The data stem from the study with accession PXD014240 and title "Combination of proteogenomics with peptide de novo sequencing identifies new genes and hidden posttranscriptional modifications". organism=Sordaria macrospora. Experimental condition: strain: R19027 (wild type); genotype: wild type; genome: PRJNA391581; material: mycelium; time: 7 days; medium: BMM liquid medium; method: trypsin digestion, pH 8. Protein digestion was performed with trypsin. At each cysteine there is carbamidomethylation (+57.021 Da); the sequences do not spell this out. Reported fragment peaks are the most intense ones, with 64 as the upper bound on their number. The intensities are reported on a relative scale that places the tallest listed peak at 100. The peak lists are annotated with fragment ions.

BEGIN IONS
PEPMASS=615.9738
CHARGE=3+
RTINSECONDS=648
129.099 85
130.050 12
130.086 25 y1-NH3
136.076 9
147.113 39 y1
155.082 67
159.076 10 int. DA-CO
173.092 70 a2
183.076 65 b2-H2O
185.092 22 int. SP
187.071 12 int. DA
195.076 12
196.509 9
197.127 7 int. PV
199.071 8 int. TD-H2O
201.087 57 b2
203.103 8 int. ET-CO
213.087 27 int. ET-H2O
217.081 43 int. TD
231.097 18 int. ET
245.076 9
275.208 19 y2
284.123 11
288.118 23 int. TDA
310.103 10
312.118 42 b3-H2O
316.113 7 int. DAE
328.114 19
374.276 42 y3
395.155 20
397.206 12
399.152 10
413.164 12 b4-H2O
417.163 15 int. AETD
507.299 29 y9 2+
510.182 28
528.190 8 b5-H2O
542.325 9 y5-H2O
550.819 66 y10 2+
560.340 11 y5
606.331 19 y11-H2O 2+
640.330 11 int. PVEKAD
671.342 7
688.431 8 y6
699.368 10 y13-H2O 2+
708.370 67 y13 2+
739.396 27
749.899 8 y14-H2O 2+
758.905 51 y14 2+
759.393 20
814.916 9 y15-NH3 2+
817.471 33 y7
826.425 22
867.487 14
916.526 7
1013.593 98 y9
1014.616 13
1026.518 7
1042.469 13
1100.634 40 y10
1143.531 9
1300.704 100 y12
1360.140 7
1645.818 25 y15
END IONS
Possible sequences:
- EAETDAESPVEKADVKK (prob. 99%)
Precursor mass error: -0.4 ppm | Intensity explained: 72% | Cleavages seen: 12 of 16 | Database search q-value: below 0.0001 | From protein: AMP-activated protein kinase glycogen-binding domain-containing protein (SMACR_07073, A0A8S8ZLW7) | Position in protein: 357-373 | Order not fixed by the main ion series: E1-A2, A6-E7, P9-V10, A13-D14